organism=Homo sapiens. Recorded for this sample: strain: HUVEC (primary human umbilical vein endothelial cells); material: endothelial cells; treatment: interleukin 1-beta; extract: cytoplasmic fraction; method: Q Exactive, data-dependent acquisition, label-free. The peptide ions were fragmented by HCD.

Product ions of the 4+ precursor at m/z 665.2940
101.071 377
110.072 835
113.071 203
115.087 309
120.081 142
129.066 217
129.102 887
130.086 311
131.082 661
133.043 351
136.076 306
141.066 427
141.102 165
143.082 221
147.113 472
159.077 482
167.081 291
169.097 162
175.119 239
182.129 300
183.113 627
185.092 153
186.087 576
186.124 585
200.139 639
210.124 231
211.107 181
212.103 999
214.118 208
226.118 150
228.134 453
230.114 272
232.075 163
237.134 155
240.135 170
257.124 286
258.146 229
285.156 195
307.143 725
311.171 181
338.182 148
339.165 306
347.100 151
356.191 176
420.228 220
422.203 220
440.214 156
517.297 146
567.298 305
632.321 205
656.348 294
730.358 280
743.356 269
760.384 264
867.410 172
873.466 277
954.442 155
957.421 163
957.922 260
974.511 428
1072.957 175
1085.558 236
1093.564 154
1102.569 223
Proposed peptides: {"ASAANVAC[Carbamidomethyl]GEGDKDETQSHYFLC[Carbamidomethyl]K": "good"}
Calculated monoisotopic mass: 2657.1486 Da
From protein: Complement component C1q receptor (CD93, Q9NPY3)
Location: 218-241
Species: Homo sapiens
Order taken from the database: A1-S2, A4-V6, A7-C8, G9-Q17
Assigned peaks: imm(Q) 101.071, imm(H) 110.072, imm(F) 120.081, y1-H2O 129.102, y1-NH3 130.086, a2 131.082, imm(C(cam)) 133.043, imm(Y) 136.076, b2-H2O 141.066, y1 147.113, b2 159.077, b3-H2O 212.103, b3 230.114, int(AAN) 257.124, int(ANV) 285.156, y2 307.143, int(C[Carbamidomethyl]GE) 347.100, int(AANV) 356.191, y3 420.228, y4 567.298, y5 730.358, y6 867.410, y7 954.442, y16++ 957.421, y16++ M+1 957.922, y18++ 1072.957